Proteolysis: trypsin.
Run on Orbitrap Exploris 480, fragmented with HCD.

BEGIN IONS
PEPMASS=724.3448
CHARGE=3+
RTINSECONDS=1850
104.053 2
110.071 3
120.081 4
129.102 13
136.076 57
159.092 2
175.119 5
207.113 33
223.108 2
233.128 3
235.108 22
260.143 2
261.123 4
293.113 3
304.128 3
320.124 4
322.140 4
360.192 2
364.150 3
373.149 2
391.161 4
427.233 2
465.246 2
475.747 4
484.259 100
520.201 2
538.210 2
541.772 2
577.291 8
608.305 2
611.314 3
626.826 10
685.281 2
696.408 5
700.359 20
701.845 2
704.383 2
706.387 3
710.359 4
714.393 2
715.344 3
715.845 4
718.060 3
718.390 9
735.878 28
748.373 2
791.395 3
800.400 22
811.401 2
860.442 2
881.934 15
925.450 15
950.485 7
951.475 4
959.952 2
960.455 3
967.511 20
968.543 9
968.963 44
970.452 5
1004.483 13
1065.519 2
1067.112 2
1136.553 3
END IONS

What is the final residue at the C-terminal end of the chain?
Arginine (R).

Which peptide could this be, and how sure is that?
YASSYEAFVADPQYRFTR (confident, 99%)

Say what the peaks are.
484.259 -> y7(2+) | 136.076 -> Y immonium | 968.963 -> y16(2+) | 207.113 -> a2 | 735.878 -> y12(2+) | 800.400 -> y13(2+) | 235.108 -> b2 | 967.511 -> y7 | 700.359 -> y11(2+) | 925.450 -> y15(2+) | 881.934 -> y14(2+) | 1004.483 -> y17(2+) | 626.826 -> y10(2+) | 577.291 -> y9(2+) | 950.485 -> y7-NH3 | 175.119 -> y1 | 322.140 -> b3 | 120.081 -> F immonium | 391.161 -> b4-H2O | 475.747 -> y7-NH3(2+) | 960.455 -> y16-NH3(2+) | 1136.553 -> y9-NH3 | 364.150 -> internal YEA | 791.395 -> y13-H2O(2+) | 293.113 -> internal YE | 304.128 -> b3-H2O | 1065.519 -> y8-NH3 | 541.772 -> y8(2+) | 959.952 -> y16-H2O(2+)

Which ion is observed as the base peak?
The ion at m/z 484.259 is y7(2+), corresponding to the last 7 residues (PQYRFTR), charge 2+.

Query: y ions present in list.
y1, y7, y8, y9, y10, y11, y12, y13, y14, y15, y16 and y17.

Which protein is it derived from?
ErfK/YbiS/YcfS/YnhG family protein (Amuc_0515, B2UNY3), residues 39 to 56.